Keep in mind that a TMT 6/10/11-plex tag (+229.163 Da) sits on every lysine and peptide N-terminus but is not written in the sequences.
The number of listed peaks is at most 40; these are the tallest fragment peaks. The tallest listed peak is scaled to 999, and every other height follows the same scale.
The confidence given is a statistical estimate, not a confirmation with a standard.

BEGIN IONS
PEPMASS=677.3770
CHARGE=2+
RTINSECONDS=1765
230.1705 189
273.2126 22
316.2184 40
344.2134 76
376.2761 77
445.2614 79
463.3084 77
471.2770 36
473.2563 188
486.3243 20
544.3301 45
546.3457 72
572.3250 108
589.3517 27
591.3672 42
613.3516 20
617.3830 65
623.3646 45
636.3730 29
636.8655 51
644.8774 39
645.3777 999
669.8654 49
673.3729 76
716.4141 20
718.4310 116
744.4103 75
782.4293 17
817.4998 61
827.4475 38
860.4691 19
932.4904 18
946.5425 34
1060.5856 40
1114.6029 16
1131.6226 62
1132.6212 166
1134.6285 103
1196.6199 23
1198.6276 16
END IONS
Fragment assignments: 230.17 cleaved tag, 316.22 a1, 344.21 b1, 376.28 y1, 445.26 a2, 463.31 y2, 473.26 b2, 544.33 a3, 546.35 y3-CH4SO, 572.33 b3, 617.38 y4-CH4SO, 645.38 a4, 673.37 b4, 716.41 a5, 718.43 y5-CH4SO, 744.41 b5, 782.43 y5, 817.50 y6-CH4SO, 827.45 b6-CH4SO, 946.54 y7-CH4SO
Assignment: NEVTAM[Oxidation]SK
Match confidence: secure, 99%
Modifications: oxidation on M6 | Cleavages seen: 7 of 7 | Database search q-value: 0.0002 | Measured neutral mass: 1352.739 Da | Stretches of unproven order: none

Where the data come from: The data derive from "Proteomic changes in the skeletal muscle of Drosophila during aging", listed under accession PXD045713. Biological source: Drosophila melanogaster. The enzyme used for digestion was trypsin. Instrument and fragmentation method: Orbitrap Fusion, HCD.